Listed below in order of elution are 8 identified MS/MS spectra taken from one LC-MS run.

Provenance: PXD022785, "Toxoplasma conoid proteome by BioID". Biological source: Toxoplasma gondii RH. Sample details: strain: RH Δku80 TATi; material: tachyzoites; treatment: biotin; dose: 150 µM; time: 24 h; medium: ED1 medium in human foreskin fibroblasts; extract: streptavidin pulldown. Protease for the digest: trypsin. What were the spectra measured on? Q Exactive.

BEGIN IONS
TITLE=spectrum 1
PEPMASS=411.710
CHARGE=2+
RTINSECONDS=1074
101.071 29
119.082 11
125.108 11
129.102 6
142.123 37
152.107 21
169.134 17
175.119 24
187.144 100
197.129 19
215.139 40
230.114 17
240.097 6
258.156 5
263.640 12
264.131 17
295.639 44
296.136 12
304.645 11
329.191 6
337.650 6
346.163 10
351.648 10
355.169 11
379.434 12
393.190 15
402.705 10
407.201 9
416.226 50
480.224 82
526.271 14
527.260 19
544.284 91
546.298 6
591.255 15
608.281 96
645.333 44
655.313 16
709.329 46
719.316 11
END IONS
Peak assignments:
| m/z | ion |
|---|---|
| 175.119 | y1 +R |
| 393.190 | y3 +AM(+15.99) |
| 480.224 | y4 +S |
| 608.281 | y5 +Q |
| 304.645 | y5++ |
| 709.329 | y6 +T |
| 355.169 | y6++ |
| 215.139 | b2 +LT |
| 258.156 | y2-CH4SO |
| 329.191 | y3-CH4SO |
| 416.226 | y4-CH4SO |
| 544.284 | y5-CH4SO |
| 591.255 | y5-NH3 |
| 295.639 | y5-H2O++ |
| 645.333 | y6-CH4SO |
| 346.163 | y6-H2O++ |
| 197.129 | b2-H2O |
| 187.144 | a2 |
| 402.705 | precursor-H2O++ |
| 230.114 | internal TQ |
| 101.071 | imm(Q) |
Rank 1: LTQSAM(+15.99)R
Confidence in the match: high

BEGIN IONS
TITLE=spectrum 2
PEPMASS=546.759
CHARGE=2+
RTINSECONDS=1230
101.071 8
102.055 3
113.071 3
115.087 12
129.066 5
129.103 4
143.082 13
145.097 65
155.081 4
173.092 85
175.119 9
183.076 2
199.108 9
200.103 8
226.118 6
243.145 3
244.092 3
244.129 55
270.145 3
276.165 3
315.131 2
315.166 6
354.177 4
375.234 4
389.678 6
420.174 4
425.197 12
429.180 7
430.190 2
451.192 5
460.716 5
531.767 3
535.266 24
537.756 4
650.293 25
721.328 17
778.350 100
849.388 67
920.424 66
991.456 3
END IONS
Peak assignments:
| m/z | ion |
|---|---|
| 175.119 | y1 +R |
| 276.165 | y2 +T |
| 375.234 | y3 +V |
| 535.266 | y4 +C(+57.02) |
| 650.293 | y5 +D |
| 721.328 | y6 +A |
| 778.350 | y7 +G |
| 389.678 | y7++ |
| 849.388 | y8 +A |
| 425.197 | y8++ |
| 920.424 | y9 +A |
| 460.716 | y9++ |
| 991.456 | y10 +A |
| 173.092 | b2 +TA |
| 244.129 | b3 +A |
| 315.166 | b4 +A |
| 155.081 | b2-H2O |
| 226.118 | b3-H2O |
| 354.177 | b5-H2O |
| 145.097 | a2 |
| 537.756 | precursor-H2O++ |
| 101.071 | internal AG-CO |
| 115.087 | internal AA-CO |
| 129.066 | internal AG |
| 143.082 | internal AA |
| 200.103 | internal AAG |
| 244.092 | internal GAD |
| 315.131 | internal AGAD |
Rank 1: TAAAGADC(+57.02)VTR
Confidence in the match: high

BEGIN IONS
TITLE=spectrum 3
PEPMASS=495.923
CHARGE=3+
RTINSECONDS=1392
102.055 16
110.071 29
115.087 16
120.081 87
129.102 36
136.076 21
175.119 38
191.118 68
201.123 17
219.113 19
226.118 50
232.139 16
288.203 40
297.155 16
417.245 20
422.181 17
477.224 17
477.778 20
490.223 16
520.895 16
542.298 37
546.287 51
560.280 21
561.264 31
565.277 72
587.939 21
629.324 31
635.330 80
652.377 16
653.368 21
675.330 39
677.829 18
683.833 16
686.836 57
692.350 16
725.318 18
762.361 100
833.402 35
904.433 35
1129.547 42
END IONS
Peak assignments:
| m/z | ion |
|---|---|
| 175.119 | y1 +R |
| 288.203 | y2 +L |
| 417.245 | y3 +E |
| 546.287 | y4 +E |
| 675.330 | y5 +E |
| 762.361 | y6 +S |
| 833.402 | y7 +A |
| 904.433 | y8 +A |
| 1129.547 | y10 +PQ |
| 565.277 | y10++ |
| 629.324 | y11++ +K |
| 686.836 | y12++ +D |
| 653.368 | b6 |
| 677.829 | y12-H2O++ |
| 201.123 | a2 |
| 226.118 | internal PQ |
| 297.155 | internal PQA |
| 102.055 | imm(E) |
Rank 1: IDKPQAASEEELR
Confidence in the match: high

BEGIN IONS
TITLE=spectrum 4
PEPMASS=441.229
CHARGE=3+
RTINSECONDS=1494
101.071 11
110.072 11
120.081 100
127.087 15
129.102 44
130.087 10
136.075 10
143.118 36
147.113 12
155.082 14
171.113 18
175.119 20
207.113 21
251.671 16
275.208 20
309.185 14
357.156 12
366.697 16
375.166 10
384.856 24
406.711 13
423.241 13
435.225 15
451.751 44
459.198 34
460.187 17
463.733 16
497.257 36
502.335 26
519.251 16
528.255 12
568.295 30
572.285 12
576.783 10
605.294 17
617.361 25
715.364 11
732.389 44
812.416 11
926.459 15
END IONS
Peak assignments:
| m/z | ion |
|---|---|
| 147.113 | y1 +K |
| 275.208 | y2 +K |
| 502.335 | y5 +GAV |
| 251.671 | y5++ |
| 617.361 | y6 +D |
| 309.185 | y6++ |
| 732.389 | y7 +D |
| 366.697 | y7++ |
| 423.241 | y8++ +L |
| 451.751 | y9++ +G |
| 129.102 | y1-H2O |
| 130.087 | y1-NH3 |
| 715.364 | y7-NH3 |
| 459.198 | b5-H2O |
| 460.187 | b5-NH3 |
| 572.285 | b6-H2O |
| 101.071 | a1 |
| 435.225 | precursor-H2O+++ |
| 143.118 | internal GL-CO |
| 171.113 | internal GL |
| 120.081 | imm(F) |
Rank 1: QGSFGLDDGAVKK
Confidence in the match: high

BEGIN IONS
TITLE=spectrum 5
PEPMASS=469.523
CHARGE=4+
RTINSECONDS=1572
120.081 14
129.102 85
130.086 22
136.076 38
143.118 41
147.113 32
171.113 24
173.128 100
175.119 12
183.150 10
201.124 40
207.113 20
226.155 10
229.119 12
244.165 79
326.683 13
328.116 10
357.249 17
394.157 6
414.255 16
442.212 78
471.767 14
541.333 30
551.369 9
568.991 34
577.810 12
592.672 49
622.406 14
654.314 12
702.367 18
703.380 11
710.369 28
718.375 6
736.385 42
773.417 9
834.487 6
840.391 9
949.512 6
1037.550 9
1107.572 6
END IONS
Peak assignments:
| m/z | ion |
|---|---|
| 147.113 | y1 +K |
| 357.249 | y3 +PL |
| 541.333 | y5 +PS |
| 414.255 | y8++ +SAK |
| 471.767 | y9++ +D |
| 577.810 | y11++ +PD |
| 568.991 | y16+++ |
| 592.672 | y17+++ +A |
| 171.113 | b2 +VA |
| 129.102 | y1-H2O |
| 130.086 | y1-NH3 |
| 143.118 | a2 |
| 328.116 | internal PDD |
Rank 1: VAALRPLPDDSAKPSPLK
Confidence in the match: fairly high

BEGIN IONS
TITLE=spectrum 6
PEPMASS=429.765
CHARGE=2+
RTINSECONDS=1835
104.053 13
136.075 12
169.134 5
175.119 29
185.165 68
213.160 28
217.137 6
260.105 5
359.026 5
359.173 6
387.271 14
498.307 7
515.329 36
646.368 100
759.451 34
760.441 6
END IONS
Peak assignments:
| m/z | ion |
|---|---|
| 175.119 | y1 +R |
| 387.271 | y3 +VL |
| 515.329 | y4 +Q |
| 646.368 | y5 +M |
| 759.451 | y6 +L |
| 213.160 | b2 +VL |
| 498.307 | y4-NH3 |
| 185.165 | a2 |
| 260.105 | internal MQ |
| 359.173 | internal MQV |
| 104.053 | imm(M) |
Rank 1: VLMQVLR
Confidence in the match: high

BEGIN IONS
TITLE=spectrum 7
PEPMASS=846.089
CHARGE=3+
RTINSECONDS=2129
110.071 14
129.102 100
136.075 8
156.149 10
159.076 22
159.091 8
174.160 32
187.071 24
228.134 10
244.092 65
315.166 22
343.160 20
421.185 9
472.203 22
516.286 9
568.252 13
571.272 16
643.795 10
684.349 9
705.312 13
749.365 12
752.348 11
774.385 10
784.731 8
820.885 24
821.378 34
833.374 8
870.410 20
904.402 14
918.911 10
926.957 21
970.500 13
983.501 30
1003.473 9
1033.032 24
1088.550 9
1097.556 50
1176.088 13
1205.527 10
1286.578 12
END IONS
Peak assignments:
| m/z | ion |
|---|---|
| 421.185 | y3 +C(+57.02)NK |
| 568.252 | y4 +F |
| 705.312 | y5 +H |
| 833.374 | y6 +Q |
| 904.402 | y7 +A |
| 1003.473 | y8 +V |
| 1205.527 | y10 +SD |
| 752.348 | y14++ |
| 820.885 | y15++ +H |
| 870.410 | y16++ +V |
| 926.957 | y17++ +I |
| 983.501 | y18++ +I |
| 1033.032 | y19++ +V |
| 1097.556 | y20++ +E |
| 187.071 | b2 +DA |
| 244.092 | b3 +G |
| 343.160 | b4 +V |
| 472.203 | b5 +E |
| 571.272 | b6 +V |
| 684.349 | b7 +I |
| 129.102 | y1-H2O |
| 1088.550 | y20-H2O++ |
| 159.076 | a2 |
| 315.166 | a4 |
| 228.134 | internal AGV |
| 110.071 | imm(H) |
Rank 1: DAGVEVIIVHGGAISDVAQHFC(+57.02)NK
Confidence in the match: high

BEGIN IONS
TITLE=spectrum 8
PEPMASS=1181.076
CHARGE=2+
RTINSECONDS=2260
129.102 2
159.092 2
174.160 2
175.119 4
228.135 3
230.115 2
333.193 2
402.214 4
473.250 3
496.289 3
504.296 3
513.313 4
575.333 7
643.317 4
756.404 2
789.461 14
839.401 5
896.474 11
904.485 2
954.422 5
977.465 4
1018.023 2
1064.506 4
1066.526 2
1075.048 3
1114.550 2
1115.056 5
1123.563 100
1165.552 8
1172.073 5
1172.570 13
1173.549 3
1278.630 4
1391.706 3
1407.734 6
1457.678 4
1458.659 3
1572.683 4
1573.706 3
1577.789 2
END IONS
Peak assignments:
| m/z | ion |
|---|---|
| 175.119 | y1 +R |
| 513.313 | y4 +PIQ |
| 789.461 | y6 +YL |
| 904.485 | y7 +D |
| 1407.734 | y11 |
| 896.474 | y14++ +RID |
| 1018.023 | y17++ +AGD |
| 1075.048 | y18++ +N |
| 1123.563 | y19++ +P |
| 839.401 | b8 |
| 954.422 | b9 +D |
| 1457.678 | b13 |
| 1572.683 | b14 +D |
| 496.289 | y4-NH3 |
| 1066.526 | y18-NH3++ |
| 1114.550 | y19-H2O++ |
| 1115.056 | y19-NH3++ |
| 1172.073 | precursor-H2O++ |
| 1172.570 | precursor-NH3++ |
| 228.135 | internal IN |
Rank 1: DPNAGDRIDFINEDYLPIQR
Confidence in the match: high